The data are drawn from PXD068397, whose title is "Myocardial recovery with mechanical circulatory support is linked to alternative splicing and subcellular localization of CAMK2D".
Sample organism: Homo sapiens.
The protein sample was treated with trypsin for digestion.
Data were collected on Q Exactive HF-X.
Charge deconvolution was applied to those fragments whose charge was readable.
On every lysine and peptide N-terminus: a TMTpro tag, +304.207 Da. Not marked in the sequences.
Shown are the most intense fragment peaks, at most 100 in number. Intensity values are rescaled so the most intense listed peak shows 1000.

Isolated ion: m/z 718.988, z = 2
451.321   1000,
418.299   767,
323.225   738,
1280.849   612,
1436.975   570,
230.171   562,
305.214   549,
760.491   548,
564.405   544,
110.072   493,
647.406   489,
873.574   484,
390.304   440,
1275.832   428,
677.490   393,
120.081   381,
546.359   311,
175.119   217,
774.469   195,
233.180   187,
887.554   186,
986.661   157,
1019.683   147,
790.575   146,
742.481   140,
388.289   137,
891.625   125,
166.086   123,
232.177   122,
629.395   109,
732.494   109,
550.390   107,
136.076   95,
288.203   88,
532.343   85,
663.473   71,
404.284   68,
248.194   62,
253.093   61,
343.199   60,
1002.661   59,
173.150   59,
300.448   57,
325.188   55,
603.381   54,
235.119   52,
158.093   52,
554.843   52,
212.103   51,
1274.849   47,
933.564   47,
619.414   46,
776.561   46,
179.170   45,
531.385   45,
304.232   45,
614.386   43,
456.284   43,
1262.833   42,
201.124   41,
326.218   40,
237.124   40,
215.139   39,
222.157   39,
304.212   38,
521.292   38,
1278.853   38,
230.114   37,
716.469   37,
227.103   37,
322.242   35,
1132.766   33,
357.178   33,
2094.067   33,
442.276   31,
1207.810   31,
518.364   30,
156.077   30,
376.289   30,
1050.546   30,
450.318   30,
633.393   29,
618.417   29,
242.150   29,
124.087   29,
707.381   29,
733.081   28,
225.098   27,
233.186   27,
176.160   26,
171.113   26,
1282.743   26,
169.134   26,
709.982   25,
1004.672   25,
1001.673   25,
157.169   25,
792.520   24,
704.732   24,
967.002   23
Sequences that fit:
1. IQTIILK (99%)
PTMs: only the fixed ones; Calculated monoisotopic mass: 1435.9623 Da; Share of listed intensity explained: 52%; Bonds covered: 6 of 6; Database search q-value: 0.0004; Source protein: Tumor necrosis factor receptor superfamily member 6 (FAS, P25445); Position in protein: 310-316; Neutral mass: 1435.961 Da
Matched peaks: 451.321 is y1+, 418.299 is b1+, 1436.975 is prec+, 305.214 is intact tag, 760.491 is b4+, 564.405 is y2+, 647.406 is b3+, 873.574 is b5+, 390.304 is a1+, 677.490 is y3+, 546.359 is b2+, 986.661 is b6+, 1019.683 is y6+, 790.575 is y4+, 742.481 is b4-H2O+, 891.625 is y5+, 629.395 is b3-H2O+, 732.494 is a4+, 343.199 is internal QTI, 1002.661 is y6-NH3+, 325.188 is internal QTI-H2O, 212.103 is internal QT-H2O, 619.414 is a3+, 456.284 is internal QTII, 215.139 is internal TI, 230.114 is internal QT, 518.364 is a2+, 709.982 is prec-H2O++, 1001.673 is y6-H2O+